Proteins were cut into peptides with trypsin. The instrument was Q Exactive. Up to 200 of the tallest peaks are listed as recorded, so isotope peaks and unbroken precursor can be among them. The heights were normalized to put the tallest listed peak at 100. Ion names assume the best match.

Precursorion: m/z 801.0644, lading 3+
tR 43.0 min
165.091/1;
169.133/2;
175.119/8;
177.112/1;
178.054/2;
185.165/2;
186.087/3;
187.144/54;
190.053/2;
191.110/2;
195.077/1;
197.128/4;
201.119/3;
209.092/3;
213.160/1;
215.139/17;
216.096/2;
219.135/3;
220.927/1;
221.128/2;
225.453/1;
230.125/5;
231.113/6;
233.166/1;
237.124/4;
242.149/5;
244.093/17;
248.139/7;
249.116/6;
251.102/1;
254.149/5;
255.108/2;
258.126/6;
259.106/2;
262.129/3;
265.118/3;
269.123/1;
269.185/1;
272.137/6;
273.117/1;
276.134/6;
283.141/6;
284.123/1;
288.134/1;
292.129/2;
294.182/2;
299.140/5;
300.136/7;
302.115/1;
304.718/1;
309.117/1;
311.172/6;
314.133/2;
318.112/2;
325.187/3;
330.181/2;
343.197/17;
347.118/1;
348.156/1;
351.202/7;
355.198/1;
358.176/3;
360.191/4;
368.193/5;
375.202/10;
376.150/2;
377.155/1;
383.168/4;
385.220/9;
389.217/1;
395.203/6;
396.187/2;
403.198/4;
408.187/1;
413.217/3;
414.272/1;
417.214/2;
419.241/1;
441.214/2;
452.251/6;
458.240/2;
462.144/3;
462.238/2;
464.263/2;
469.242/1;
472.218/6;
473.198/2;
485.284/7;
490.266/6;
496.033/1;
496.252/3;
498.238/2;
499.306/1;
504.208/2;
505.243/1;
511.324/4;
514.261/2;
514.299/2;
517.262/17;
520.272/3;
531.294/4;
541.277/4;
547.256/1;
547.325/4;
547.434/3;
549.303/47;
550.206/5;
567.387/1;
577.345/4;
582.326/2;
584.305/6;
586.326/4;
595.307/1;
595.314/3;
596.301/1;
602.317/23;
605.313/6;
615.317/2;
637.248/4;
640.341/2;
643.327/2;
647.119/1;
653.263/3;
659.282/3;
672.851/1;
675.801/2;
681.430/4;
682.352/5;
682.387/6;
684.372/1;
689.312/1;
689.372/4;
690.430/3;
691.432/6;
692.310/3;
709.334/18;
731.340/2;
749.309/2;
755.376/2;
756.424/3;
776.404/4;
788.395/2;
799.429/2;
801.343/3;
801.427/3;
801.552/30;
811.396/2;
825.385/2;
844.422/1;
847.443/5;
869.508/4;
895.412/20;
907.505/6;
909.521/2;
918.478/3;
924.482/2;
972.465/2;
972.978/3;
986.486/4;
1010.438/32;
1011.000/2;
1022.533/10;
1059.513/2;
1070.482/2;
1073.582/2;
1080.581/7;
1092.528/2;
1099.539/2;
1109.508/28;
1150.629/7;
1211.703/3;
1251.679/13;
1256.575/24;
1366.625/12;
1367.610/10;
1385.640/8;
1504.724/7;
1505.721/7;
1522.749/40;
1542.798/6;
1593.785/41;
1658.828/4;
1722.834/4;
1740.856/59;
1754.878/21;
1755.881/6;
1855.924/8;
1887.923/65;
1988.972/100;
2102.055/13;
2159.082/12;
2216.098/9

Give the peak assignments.
y1	175.119
y5	595.314
y6	682.352
y7	811.396
y8	924.482
y9	1080.581
y10^2	605.313
y13	1522.749
y14	1593.785
y15	1740.856
y16	1887.923
y17	1988.972
y18	2102.055
y19	2159.082
y20	2216.098
b3	186.087
b6	413.217
b7	514.261
y3-NH3	408.187
y13-NH3	1505.721
y14-H2O^2	788.395
y15-H2O	1722.834
y20-H2O^2	1099.539
b6-H2O	395.203
b7-H2O	496.252
a6	385.220
PSE internal	314.133
FAPS internal	403.198

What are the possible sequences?
#1 GGAGGLTFFAPSEERLESGLYSR: 99%